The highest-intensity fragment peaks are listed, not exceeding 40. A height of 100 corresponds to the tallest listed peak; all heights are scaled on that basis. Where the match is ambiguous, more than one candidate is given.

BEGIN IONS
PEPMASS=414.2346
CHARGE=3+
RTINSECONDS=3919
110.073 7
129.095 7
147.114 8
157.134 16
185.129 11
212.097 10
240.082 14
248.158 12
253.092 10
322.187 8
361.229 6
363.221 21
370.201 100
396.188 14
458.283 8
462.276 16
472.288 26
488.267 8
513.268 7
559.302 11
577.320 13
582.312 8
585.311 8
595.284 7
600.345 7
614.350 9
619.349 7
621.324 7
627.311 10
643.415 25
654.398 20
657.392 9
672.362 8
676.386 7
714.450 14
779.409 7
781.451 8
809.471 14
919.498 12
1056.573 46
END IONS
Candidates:
1. ALHDKVDTLTK	99%
Mods: none
Formula: C54H93N15O18
Bond coverage: 7 of 10
Measured neutral mass: 1239.682 Da
Assignments: 1056.573 = y9, 157.134 = a2, 577.320 = y5, 919.498 = y8, 248.158 = y2, 185.129 = b2, 559.302 = y5-H2O, 322.187 = b3, 488.267 = b9-H2O 2+, 147.114 = y1, 676.386 = y6, 779.409 = b7, 110.073 = immonium H

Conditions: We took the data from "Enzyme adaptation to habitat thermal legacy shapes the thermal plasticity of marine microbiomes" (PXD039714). Native proteomes of marine sediment microbial communities from sites along a latitudinal temperature gradient were analysed by shotgun proteomics. The study asks whether enzyme thermal adaptation to habitat temperature (mean annual temperature and variability) explains microbiome thermal plasticity. The sample: organism: marine sediment microbial community; material: marine sediment proteome. The protein sample was treated with trypsin for digestion. Data were collected on TripleTOF 5600.